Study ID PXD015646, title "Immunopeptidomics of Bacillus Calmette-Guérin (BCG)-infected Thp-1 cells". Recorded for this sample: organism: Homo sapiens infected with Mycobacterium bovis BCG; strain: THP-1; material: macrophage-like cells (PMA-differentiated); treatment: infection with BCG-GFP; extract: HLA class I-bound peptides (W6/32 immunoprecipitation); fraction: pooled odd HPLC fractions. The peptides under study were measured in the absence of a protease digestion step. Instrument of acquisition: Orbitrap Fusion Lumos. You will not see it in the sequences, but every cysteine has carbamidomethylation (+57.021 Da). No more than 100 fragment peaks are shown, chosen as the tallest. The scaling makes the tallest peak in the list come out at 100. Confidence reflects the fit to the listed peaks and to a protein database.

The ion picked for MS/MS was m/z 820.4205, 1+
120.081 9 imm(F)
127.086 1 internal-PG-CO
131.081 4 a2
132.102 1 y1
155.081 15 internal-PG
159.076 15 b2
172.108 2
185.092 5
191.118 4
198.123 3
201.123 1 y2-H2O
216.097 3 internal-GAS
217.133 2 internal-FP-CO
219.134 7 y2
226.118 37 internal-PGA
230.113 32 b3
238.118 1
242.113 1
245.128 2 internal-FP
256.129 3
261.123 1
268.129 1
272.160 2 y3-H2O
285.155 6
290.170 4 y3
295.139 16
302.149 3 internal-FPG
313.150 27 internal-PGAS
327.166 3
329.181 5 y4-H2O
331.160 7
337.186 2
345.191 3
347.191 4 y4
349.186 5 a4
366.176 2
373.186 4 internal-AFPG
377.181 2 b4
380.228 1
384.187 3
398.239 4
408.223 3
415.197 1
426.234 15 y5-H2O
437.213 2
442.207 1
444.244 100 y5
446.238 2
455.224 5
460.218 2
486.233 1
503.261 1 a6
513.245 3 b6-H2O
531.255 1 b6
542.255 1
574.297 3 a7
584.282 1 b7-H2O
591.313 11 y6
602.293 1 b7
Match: SAAFPGASL [firm]
PTMs: none
Precursor mass error: +0.7 ppm
Matched intensity: 79%
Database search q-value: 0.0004
Protein: DAZ-associated protein 2 (DAZAP2, Q15038)